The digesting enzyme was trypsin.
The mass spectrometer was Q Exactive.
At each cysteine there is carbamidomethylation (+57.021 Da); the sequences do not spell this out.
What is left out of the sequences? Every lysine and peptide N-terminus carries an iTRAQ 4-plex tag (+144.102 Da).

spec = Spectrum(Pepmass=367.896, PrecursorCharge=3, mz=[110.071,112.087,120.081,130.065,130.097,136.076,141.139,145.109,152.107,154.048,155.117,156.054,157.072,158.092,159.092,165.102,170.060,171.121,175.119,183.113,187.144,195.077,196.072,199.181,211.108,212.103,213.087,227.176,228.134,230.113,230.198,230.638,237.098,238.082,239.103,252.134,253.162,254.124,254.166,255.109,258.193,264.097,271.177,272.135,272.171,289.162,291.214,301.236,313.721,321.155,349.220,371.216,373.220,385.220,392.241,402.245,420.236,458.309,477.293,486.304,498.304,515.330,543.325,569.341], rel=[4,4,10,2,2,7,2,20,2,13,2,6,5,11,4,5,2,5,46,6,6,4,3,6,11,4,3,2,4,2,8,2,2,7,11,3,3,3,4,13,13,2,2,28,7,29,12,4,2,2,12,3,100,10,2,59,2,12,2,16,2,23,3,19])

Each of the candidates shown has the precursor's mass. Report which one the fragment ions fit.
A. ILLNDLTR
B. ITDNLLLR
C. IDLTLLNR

IDLTLLNR, listed as C. Totals of matched b and y ions: 2 for A, 2 for B and 7 for C.

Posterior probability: 99%
Assignments:
| m/z | ion |
|---|---|
| 373.220 | b2 |
| 402.245 | y3 |
| 175.119 | y1 |
| 289.162 | y2 |
| 272.135 | y2-NH3 |
| 515.330 | y4 |
| 145.109 | intact tag |
| 569.341 | b4-H2O |
| 486.304 | b3 |
| 258.193 | b1 |
| 458.309 | a3 |
| 158.092 | y1-NH3 |
| 385.220 | y3-NH3 |
| 230.198 | a1 |
| 199.181 | LL-CO internal |
| 228.134 | LN internal |
| 112.087 | imm. R-NH3 |
| 227.176 | LL internal |
| 498.304 | y4-NH3 |